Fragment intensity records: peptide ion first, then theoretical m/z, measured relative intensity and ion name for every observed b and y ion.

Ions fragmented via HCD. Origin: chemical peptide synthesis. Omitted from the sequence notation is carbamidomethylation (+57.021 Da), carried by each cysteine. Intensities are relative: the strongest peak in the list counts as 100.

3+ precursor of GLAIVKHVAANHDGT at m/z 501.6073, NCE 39
-----
120.066=9 y(1)
171.113=100 b(2)
177.087=2 y(2)
242.150=35 b(3)
355.234=4 b(4)
360.232=2 b(7)^2+
429.173=31 y(4)
454.302=2 b(5)
461.212=20 y(9)^2+
525.260=7 y(10)^2+
543.216=11 y(5)
574.794=5 y(11)^2+
606.354=3 b(12)^2+
614.253=12 y(6)
631.336=4 y(12)^2+
666.855=4 y(13)^2+
685.290=30 y(7)
719.456=6 b(7)
784.358=17 y(8)
921.417=16 y(9)
1049.512=4 y(10)
1148.581=1 y(11)
-----

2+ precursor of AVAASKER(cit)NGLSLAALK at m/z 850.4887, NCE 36
-----
147.113=46 y(1)
171.113=79 b(2)
242.150=100 b(3)
260.197=46 y(2)
313.187=26 b(4)
331.234=41 y(3)
400.219=13 b(5)
402.271=35 y(4)
464.746=2 b(9)^2+
493.257=7 b(10)^2+
515.355=15 y(5)
528.314=8 b(6)
549.799=4 b(11)^2+
593.315=8 b(12)^2+
602.387=28 y(6)
650.883=5 y(12)^2+
657.357=21 b(7)
685.375=4 b(14)^2+
694.399=4 y(13)^2+
715.471=5 y(7)
729.917=3 y(14)^2+
765.436=3 y(15)^2+
772.493=22 y(8)
814.442=4 b(8)
886.536=49 y(9)
928.485=4 b(9)
985.506=3 b(10)
1043.621=7 y(10)
1098.590=2 b(11)
1172.663=12 y(11)
1185.622=2 b(12)
1300.758=2 y(12)
1387.790=5 y(13)
-----

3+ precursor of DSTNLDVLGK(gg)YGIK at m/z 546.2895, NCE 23
-----
147.113=9 y(1)
203.066=29 b(2)
260.197=4 y(2)
304.114=1 b(3)
317.218=7 y(3)
361.713=4 y(5)^2+
390.224=19 y(6)^2+
418.157=3 b(4)
446.766=23 y(7)^2+
480.282=11 y(4)
496.300=11 y(8)^2+
531.241=6 b(5)
553.814=18 y(9)^2+
610.356=25 y(10)^2+
646.268=8 b(6)
667.377=51 y(11)^2+
717.901=100 y(12)^2+
722.420=5 y(5)
745.336=10 b(7)
761.417=7 y(13)^2+
779.441=51 y(6)
858.420=1 b(8)
892.525=17 y(7)
991.594=4 y(8)
1106.620=5 y(9)
1219.704=1 y(10)
-----

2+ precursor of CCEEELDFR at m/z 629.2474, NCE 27
-----
175.119=29 y(1)
321.069=46 b(2)
322.187=100 y(2)
437.214=25 y(3)
450.111=23 b(3)
549.232=9 y(8)^2+
550.298=26 y(4)
579.154=14 b(4)
679.341=36 y(5)
708.196=11 b(5)
808.384=50 y(6)
821.280=3 b(6)
936.307=9 b(7)
937.426=85 y(7)
1097.457=17 y(8)
-----

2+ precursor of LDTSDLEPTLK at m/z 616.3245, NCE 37
-----
147.113=9 y(1)
229.118=41 b(2)
260.197=16 y(2)
330.166=4 b(3)
361.245=8 y(3)
417.198=3 b(4)
458.297=100 y(4)
532.225=3 b(5)
587.340=10 y(5)
700.424=14 y(6)
815.451=14 y(7)
902.483=12 y(8)
1003.531=8 y(9)
1118.558=6 y(10)
-----

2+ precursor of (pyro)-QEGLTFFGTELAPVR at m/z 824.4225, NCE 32
-----
175.119=20 y(1)
241.082=6 b(2)
298.103=5 b(3)
371.240=87 y(3)
411.187=21 b(4)
442.277=40 y(4)
512.235=74 b(5)
555.361=23 y(5)
659.304=12 b(6)
684.404=18 y(6)
785.452=15 y(7)
806.372=6 b(7)
842.473=100 y(8)
863.393=2 b(8)
989.541=97 y(9)
1136.610=50 y(10)
1237.658=25 y(11)
-----

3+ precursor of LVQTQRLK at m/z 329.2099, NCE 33
-----
147.113=26 y(1)
213.160=5 b(2)
260.197=9 y(2)
272.682=2 y(4)^2+
323.206=5 y(5)^2+
387.235=5 y(6)^2+
416.298=16 y(3)
436.769=2 y(7)^2+
544.357=40 y(4)
645.404=100 y(5)
773.463=26 y(6)
-----

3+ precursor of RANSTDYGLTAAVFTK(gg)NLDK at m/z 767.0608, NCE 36
-----
147.113=8 y(1)
262.140=10 y(2)
375.224=3 y(3)
433.194=11 b(8)^2+
489.267=17 y(4)
489.736=5 b(9)^2+
490.264=7 y(7)^2+
530.268=3 b(5)
540.259=21 b(10)^2+
645.295=66 b(6)
731.405=18 y(5)
808.358=28 b(7)
832.452=26 y(6)
865.380=100 b(8)
978.464=29 b(9)
979.521=51 y(7)
1078.589=16 y(8)
1149.626=16 y(9)
1220.663=9 y(10)
1221.586=17 b(12)
-----

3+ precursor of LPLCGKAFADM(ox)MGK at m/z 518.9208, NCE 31
-----
147.113=15 y(1)
204.134=15 y(2)
211.144=38 b(2)
335.175=9 y(3)
408.175=4 y(7)^2+
482.210=17 y(4)
484.259=4 b(4)
507.741=4 y(9)^2+
536.252=13 y(10)^2+
537.276=4 b(10)^2+
597.237=13 y(5)
616.267=98 y(11)^2+
668.274=30 y(6)
669.375=4 b(6)
672.809=75 y(12)^2+
721.335=100 y(13)^2+
815.343=17 y(7)
886.380=21 y(8)
1071.496=9 y(10)
1231.527=4 y(11)
-----

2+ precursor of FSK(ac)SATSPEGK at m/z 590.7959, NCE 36
-----
147.113=10 y(1)
204.134=37 y(2)
235.108=9 b(2)
333.177=6 y(3)
345.177=7 y(7)^2+
405.213=7 b(3)
430.230=100 y(4)
473.746=6 y(9)^2+
492.245=1 b(4)
517.262=33 y(5)
618.309=28 y(6)
689.346=35 y(7)
776.378=82 y(8)
946.484=19 y(9)
1033.516=14 y(10)
-----

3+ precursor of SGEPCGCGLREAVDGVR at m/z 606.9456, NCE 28
-----
145.061=9 b(2)
175.119=2 y(1)
274.103=8 b(3)
331.209=9 y(3)
446.236=1 y(4)
451.246=1 y(8)^2+
536.299=4 y(10)^2+
545.304=1 y(5)
616.314=3 y(11)^2+
644.825=20 y(12)^2+
724.840=19 y(13)^2+
745.384=1 y(7)
773.367=100 y(14)^2+
837.888=3 y(15)^2+
866.399=2 y(16)^2+
-----

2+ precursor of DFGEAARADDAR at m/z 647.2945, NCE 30
-----
175.119=6 y(1)
246.156=100 y(2)
263.103=3 b(2)
320.124=2 b(3)
361.183=9 y(3)
423.215=5 y(8)^2+
449.167=1 b(4)
547.247=2 y(5)
589.781=37 y(11)^2+
818.379=1 b(8)
933.406=12 b(9)
1048.433=43 b(10)
1119.470=1 b(11)
-----